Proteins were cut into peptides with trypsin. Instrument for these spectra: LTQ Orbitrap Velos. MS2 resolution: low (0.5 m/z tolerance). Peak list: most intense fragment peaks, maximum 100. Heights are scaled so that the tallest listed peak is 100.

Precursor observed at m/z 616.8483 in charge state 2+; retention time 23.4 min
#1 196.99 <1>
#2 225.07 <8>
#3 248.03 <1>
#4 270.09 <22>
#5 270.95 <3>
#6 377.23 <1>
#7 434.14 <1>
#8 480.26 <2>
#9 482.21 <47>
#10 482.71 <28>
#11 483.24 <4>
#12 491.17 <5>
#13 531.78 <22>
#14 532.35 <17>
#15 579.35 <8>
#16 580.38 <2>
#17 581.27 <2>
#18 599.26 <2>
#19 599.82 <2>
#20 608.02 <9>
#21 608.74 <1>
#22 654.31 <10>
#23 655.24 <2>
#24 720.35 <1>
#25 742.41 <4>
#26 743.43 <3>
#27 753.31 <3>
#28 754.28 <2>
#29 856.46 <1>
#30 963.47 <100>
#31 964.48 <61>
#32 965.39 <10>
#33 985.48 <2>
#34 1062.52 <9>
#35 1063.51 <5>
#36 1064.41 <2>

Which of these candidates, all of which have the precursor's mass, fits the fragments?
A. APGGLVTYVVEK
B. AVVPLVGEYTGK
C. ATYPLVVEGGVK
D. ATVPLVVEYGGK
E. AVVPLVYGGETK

Answer: E

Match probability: 99%
Annotation:
270.09 b3
434.14 y4
480.26 b5
482.21 y9 2+
491.17 y5
531.78 y10 2+
579.35 b6
580.38 b6 isotope
608.02 precursor-H2O 2+
654.31 y6
655.24 y6 isotope
742.41 b7
753.31 y7
754.28 y7 isotope
856.46 b9
963.47 y9
964.48 y9 isotope
985.48 b10
1062.52 y10
1063.51 y10 isotope